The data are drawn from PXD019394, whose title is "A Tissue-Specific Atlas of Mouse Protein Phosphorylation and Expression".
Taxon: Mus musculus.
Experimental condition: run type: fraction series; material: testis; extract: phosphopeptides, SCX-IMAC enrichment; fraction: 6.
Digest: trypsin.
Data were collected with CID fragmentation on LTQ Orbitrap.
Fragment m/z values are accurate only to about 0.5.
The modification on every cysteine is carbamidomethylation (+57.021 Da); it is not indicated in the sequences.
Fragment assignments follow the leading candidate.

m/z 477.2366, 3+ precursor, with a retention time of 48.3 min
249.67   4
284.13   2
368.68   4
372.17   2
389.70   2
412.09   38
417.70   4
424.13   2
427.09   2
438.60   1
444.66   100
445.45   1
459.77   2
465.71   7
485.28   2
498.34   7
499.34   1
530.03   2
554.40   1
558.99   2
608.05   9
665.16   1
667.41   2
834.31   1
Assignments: 498.34 -> y4+; 249.67 -> y4++; 389.70 -> y6++ +IS[Phospho]; 608.05 -> y9++ +RLS[Phospho]; 424.13 -> y7-H3PO4++; 558.99 -> y9-H3PO4++; 554.40 -> b5-H3PO4+; 667.41 -> b6-H3PO4+; 834.31 -> b7-H3PO4+; 417.70 -> b7-H3PO4++; 444.66 -> precursor-H3PO4+++; 499.34 -> y4+ isotope
Top candidate: SQRLS[Phospho]IS[Phospho]PLIR - 0.99
Precursor error: -0.8 ppm | Protein: Acrosomal protein KIAA1210 (Kiaa1210, E9Q0C6) | Residues: 115-125 | Measured neutral mass: 1428.688 Da